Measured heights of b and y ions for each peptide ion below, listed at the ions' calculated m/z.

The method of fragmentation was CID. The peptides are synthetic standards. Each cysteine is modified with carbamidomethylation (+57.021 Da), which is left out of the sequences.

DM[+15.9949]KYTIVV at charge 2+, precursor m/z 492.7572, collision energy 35
217.155, 320 = y2
263.070, 30 = b2
277.618, 80 = b4 2+
328.141, 10 = b5 2+
330.239, 20 = y3
361.726, 20 = y6 2+
384.683, 100 = b6 2+
391.165, 20 = b3
431.286, 20 = y4
434.218, 1000 = b7 2+
435.244, 380 = y7 2+
554.228, 30 = b4
594.350, 20 = y5
655.276, 40 = b5
722.445, 100 = y6
768.360, 630 = b6
867.428, 450 = b7

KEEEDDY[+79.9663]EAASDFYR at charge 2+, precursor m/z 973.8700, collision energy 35
338.182, 40 = y2
387.187, 10 = b3
415.196, 20 = y7 2+
479.717, 70 = y8 2+
485.251, 810 = y3
495.160, 70 = b7 2+
516.230, 80 = b4
595.200, 90 = b9 2+
600.278, 340 = y4
601.232, 60 = y9 2+
630.719, 50 = b10 2+
631.257, 330 = b5
674.235, 40 = b11 2+
687.310, 700 = y5
716.259, 70 = y11 2+
731.748, 130 = b12 2+
746.284, 560 = b6
758.347, 810 = y6
780.780, 70 = y12 2+
805.283, 70 = b13 2+
829.384, 850 = y7
845.301, 250 = y13 2+
909.823, 960 = y14 2+
958.427, 820 = y8
989.314, 150 = b7
1118.356, 340 = b8
1189.393, 260 = b9
1201.456, 1000 = y9
1260.430, 650 = b10
1316.483, 890 = y10
1347.462, 130 = b11
1431.510, 520 = y11
1462.489, 690 = b12
1560.553, 160 = y12
1609.558, 110 = b13
1689.595, 90 = y13
1772.621, 80 = b14
1818.638, 10 = y14

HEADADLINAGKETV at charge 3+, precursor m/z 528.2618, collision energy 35
219.134, 40 = y2
267.109, 20 = b2
302.669, 20 = y6 2+
320.122, 10 = b6 2+
348.177, 20 = y3
359.690, 220 = y7 2+
376.664, 120 = b7 2+
416.232, 130 = y8 2+
433.206, 560 = b8 2+
453.173, 20 = b4
472.774, 10 = y9 2+
476.271, 30 = y4
490.228, 340 = b9 2+
533.293, 160 = y5
554.257, 50 = b11 2+
604.330, 180 = y6
618.304, 60 = b12 2+
639.237, 130 = b6
682.826, 250 = b13 2+
718.373, 490 = y7
733.350, 1000 = b14 2+
752.321, 680 = b7
831.457, 20 = y8
865.405, 220 = b8
979.448, 20 = b9

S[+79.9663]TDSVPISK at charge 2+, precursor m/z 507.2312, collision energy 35
234.145, 60 = y2
269.053, 50 = b2
347.229, 10 = y3
373.208, 70 = y7 2+
384.080, 70 = b3
444.282, 1000 = y4
471.112, 70 = b4
543.350, 150 = y5
570.181, 220 = b5
630.382, 150 = y6
745.409, 120 = y7
780.318, 20 = b7
867.350, 20 = b8

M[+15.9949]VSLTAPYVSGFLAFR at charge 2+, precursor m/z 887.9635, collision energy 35
322.187, 10 = y2
334.143, 20 = b3
393.224, 30 = y3
447.227, 10 = b4
506.309, 30 = y4
530.285, 30 = y9 2+
548.275, 50 = b5
619.312, 120 = b6
710.398, 60 = y6
764.912, 20 = y14 2+
797.430, 140 = y7
879.428, 30 = b8
896.499, 30 = y8
978.496, 30 = b9
1059.562, 20 = y9
1065.529, 20 = b10
1156.615, 1000 = y10
1227.652, 250 = y11
1269.618, 10 = b12
1328.700, 190 = y12
1382.702, 20 = b13
1441.784, 40 = y13
1453.740, 10 = b14
1528.816, 60 = y14